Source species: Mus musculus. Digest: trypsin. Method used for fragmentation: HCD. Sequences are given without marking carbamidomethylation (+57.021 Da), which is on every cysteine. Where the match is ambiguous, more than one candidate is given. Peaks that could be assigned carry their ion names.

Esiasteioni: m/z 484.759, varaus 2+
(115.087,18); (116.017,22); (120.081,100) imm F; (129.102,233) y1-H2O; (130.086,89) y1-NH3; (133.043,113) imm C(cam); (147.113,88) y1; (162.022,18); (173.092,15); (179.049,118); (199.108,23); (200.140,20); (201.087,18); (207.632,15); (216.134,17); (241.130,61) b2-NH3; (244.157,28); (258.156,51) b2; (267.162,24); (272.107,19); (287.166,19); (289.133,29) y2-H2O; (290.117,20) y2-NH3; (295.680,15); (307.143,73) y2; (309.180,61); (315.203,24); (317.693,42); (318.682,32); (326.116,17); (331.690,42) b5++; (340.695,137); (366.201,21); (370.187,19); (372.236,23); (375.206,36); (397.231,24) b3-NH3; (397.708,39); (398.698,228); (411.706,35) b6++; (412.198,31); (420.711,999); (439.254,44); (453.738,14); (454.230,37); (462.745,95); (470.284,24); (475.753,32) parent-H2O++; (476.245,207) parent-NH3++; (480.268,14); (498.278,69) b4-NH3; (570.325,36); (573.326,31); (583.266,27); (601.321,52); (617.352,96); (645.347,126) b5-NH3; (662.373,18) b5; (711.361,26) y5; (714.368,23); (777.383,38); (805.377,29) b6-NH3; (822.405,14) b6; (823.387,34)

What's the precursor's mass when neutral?
A neutral mass of 967.503 Da follows from (m/z − 1.00728) × 2.

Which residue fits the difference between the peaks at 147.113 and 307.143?
The separation is 160.030, consistent with cysteine (C) with carbamidomethylation at residue mass 160.031.

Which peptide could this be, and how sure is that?
TRRTFCK
Confidence in the match: high, 90%